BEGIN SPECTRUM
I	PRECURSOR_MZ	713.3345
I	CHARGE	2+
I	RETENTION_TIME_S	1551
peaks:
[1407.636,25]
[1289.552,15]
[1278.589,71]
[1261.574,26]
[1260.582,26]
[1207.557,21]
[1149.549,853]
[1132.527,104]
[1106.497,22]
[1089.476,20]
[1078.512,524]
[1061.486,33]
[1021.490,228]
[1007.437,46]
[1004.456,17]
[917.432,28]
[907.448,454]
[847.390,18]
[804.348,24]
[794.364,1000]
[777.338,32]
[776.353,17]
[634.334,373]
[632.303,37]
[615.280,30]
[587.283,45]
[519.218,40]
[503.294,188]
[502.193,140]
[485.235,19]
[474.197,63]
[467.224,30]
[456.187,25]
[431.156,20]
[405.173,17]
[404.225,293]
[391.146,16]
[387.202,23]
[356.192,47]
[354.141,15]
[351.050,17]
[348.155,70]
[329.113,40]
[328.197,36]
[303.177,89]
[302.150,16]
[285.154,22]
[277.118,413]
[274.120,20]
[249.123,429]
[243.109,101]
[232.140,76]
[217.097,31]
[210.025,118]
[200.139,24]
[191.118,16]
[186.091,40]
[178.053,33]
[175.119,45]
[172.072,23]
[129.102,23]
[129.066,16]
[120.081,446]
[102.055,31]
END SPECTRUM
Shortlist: {"FEAGNLC[+57.0215]MVTAGR": "99%"}
Modified residues: carbamidomethylation on C7
Elemental formula: C59H96N18O19S2
Theoretical neutral mass: 1424.6541 Da
Bonds covered: 12 of 12
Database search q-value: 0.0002
Residues the ladder does not order: none
Interpreted peaks: {"102.055": "immonium E", "120.081": "immonium F", "129.066": "internal AG", "172.072": "internal GN", "175.119": "y1", "232.140": "y2", "243.109": "internal AGN", "249.123": "a2", "274.120": "internal LC[+57.0215]", "277.118": "b2", "285.154": "internal GNL", "303.177": "y3", "348.155": "b3", "356.192": "internal AGNL", "387.202": "y4-NH3", "391.146": "internal C[+57.0215]MV", "404.225": "y4", "405.173": "b4", "502.193": "b5-NH3", "503.294": "y5", "519.218": "b5", "615.280": "b6-NH3", "632.303": "b6", "634.334": "y6", "776.353": "y7-H2O", "777.338": "y7-NH3", "794.364": "y7", "907.448": "y8", "1004.456": "y9-NH3", "1021.490": "y9", "1061.486": "y10-NH3", "1078.512": "y10", "1132.527": "y11-NH3", "1149.549": "y11", "1260.582": "y12-H2O", "1261.574": "y12-NH3", "1278.589": "y12"}

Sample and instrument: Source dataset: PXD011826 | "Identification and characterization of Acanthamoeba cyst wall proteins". Taxonomy: Acanthamoeba castellanii str. Neff. Digest: trypsin.